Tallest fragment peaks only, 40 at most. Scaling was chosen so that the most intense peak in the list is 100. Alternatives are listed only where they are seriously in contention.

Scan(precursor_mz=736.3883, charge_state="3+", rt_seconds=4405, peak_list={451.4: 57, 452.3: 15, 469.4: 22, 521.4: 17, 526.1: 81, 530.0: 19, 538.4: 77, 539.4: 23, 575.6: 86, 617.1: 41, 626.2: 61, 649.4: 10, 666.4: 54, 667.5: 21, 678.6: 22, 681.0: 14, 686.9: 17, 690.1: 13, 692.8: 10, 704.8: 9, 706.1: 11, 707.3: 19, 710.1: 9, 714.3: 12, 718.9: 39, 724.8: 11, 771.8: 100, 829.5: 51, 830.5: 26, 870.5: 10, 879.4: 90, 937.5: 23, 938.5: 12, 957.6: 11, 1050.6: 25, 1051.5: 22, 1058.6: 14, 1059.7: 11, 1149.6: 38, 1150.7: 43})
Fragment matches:
451.4,y1
538.4,y2
666.4,y3
829.5,y4
957.6,y5
1058.6,y6
530.0,y6 2+
937.5,b6
469.4,b6 2+
1050.6,b7
526.1,b7 2+
1149.6,b8
575.6,b8 2+
626.2,b9 2+
690.1,b10 2+
771.8,b11 2+
879.4,b13 2+
649.4,y3-NH3
617.1,b9-H2O 2+
681.0,b10-H2O 2+
452.3,y1 isotope
539.4,y2 isotope
667.5,y3 isotope
830.5,y4 isotope
938.5,b6 isotope
1059.7,y6 isotope
Top hit: [TMTpro]-MEGEDALVTQYQSK[TMTpro] - 0.99
PTMs: a TMTpro tag on the N-terminus and a TMTpro tag on K14
Formula: C83[13C]14H157N19[15N]4O32S
Theoretical neutral mass: 2206.1437 Da
Precursor mass error: -0.3 ppm
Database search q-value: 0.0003
Protein: Rab11 family-interacting protein 1 (RAB11FIP1, Q6WKZ4)
Observed mass: 2206.143 Da

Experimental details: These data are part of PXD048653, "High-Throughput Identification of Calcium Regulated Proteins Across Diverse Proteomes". The sample originates from Homo sapiens. Sample details: strain: HEK293T; material: cell lysate, soluble fraction after heating; treatment: thermal gradient 42-62 °C (PISA); fraction: 2. Proteolysis was carried out with trypsin. Acquired on Orbitrap Eclipse with CID. MS2 resolution: low (0.5 m/z tolerance).